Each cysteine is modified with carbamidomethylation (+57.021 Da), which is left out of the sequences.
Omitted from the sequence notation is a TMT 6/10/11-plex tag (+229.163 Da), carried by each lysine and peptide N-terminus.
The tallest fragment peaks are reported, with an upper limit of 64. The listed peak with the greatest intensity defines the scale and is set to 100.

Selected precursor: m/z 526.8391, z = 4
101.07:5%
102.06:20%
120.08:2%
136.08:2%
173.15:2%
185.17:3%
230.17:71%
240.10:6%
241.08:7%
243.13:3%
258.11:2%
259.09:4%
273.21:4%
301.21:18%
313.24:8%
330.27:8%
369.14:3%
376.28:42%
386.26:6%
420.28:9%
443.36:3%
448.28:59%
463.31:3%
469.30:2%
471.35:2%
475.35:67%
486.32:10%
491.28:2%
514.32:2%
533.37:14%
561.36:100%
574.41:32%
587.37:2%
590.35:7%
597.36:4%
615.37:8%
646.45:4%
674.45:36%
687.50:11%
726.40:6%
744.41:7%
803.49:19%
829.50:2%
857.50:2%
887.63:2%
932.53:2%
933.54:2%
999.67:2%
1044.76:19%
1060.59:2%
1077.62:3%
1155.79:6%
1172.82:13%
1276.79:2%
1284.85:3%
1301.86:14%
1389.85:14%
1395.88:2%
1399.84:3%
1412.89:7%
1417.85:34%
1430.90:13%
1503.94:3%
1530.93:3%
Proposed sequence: AFLIEEQKIVVK [99%]
Calculated monoisotopic mass: 2103.3276 Da; Precursor error: -0.1 ppm; Bond coverage: 11 of 11; Neutral mass: 2103.327 Da; Order not shown by the fragments: none
Peak identities:
mz,ion
101.07,Q immonium
102.06,E immonium
120.08,F immonium
230.17,cleaved tag
240.10,EQ-H2O internal
241.08,EE-H2O internal
243.13,IE internal
258.11,EQ internal
259.09,EE internal
273.21,a1
301.21,b1
376.28,y1
420.28,a2
443.36,KI-CO internal
448.28,b2
471.35,KI internal
475.35,y2
486.32,QK internal
533.37,a3
561.36,b3
574.41,y3
597.36,EQK-H2O internal
615.37,EQK internal
646.45,a4
674.45,b4
687.50,y4
744.41,EEQK internal
803.49,b5
932.53,b6
1044.76,y5
1060.59,b7
1155.79,y6-NH3
1172.82,y6
1301.86,y7
1389.85,a8
1399.84,b8-H2O
1412.89,y8-H2O
1417.85,b8
1430.90,y8
1530.93,b9

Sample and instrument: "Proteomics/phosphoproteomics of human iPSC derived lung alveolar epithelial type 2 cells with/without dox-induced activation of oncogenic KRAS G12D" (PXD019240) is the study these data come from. Species of origin: Homo sapiens. The sample: strain: iPSC line with NKX2-1 GFP and SFTPC tdTomato reporters; material: iPSC-derived alveolar epithelial type 2 cells; genotype: doxycycline-inducible KRAS G12D in AAVS1; extract: whole proteome; tmt mix: doxycycline vs vehicle. Protease: trypsin. Run on Q Exactive HF-X. Fragment peaks have been charge-reduced to 1+ wherever their charge could be determined.